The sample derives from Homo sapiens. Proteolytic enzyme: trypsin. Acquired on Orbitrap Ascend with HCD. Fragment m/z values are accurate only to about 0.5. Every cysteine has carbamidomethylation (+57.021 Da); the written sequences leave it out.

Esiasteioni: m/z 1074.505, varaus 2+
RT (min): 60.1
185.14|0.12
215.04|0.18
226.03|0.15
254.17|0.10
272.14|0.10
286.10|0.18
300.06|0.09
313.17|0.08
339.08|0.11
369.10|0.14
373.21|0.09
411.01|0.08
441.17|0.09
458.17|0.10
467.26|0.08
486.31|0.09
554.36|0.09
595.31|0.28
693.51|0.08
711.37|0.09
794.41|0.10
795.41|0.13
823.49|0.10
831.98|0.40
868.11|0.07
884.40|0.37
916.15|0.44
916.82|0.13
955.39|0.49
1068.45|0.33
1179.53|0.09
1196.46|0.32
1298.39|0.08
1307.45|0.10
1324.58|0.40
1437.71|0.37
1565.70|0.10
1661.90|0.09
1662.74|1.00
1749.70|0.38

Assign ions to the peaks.
185.14 y1; 215.04 b2; 254.17 y2-H2O; 272.14 y2; 286.10 b3; 458.17 a5; 486.31 b5; 595.31 y4; 693.51 b7-H2O; 711.37 b7; 831.98 y13++; 884.40 y6; 955.39 y7; 1068.45 y8; 1179.53 y9-NH3; 1196.46 y9; 1307.45 y10-NH3; 1324.58 y10; 1437.71 y11; 1565.70 y12; 1662.74 y13; 1749.70 y14

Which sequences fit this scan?
VDALSPQLQQLACECYSR(+10)
Conf.: firm

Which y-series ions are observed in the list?
y1, y2, y4, y6, y7, y8, y9, y10, y11, y12, y13 and y14.